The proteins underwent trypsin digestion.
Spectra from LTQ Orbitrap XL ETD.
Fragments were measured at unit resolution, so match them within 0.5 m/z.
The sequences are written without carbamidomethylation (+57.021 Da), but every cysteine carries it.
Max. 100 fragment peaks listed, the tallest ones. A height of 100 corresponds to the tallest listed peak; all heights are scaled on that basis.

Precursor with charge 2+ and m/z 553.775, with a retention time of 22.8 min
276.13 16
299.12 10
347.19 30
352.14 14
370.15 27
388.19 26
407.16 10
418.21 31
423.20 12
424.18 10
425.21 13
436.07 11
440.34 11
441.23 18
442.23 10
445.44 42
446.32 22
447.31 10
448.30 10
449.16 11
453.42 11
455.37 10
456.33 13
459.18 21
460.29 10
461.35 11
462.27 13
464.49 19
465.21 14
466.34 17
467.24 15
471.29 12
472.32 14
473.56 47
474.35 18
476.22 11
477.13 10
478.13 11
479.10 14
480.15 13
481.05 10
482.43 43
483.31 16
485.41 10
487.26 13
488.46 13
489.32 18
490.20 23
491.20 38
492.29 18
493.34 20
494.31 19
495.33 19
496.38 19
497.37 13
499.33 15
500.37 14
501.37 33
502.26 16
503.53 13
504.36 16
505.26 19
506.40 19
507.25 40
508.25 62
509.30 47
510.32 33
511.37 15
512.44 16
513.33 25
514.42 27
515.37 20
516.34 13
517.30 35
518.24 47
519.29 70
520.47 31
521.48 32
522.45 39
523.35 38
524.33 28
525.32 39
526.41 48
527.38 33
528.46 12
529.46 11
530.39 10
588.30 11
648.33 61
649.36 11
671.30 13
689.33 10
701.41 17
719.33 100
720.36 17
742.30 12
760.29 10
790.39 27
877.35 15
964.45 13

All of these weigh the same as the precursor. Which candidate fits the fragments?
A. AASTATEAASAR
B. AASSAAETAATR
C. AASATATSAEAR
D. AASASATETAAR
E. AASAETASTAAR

Answer: B

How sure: firm, 99%
Marked peaks: y2 = 276.13, b4-H2O = 299.12, y3 = 347.19, b5-H2O = 370.15, b5 = 388.19, y4 = 418.21, b6-H2O = 441.23, b6 = 459.18, y11²⁺ = 518.24, y5 = 519.29, y5 13C = 520.47, b7 = 588.30, y6 = 648.33, y6 13C = 649.36, b8-H2O = 671.30, b8 = 689.33, y7 = 719.33, y7 13C = 720.36, b9-H2O = 742.30, b9 = 760.29, y8 = 790.39, y9 = 877.35, y10 = 964.45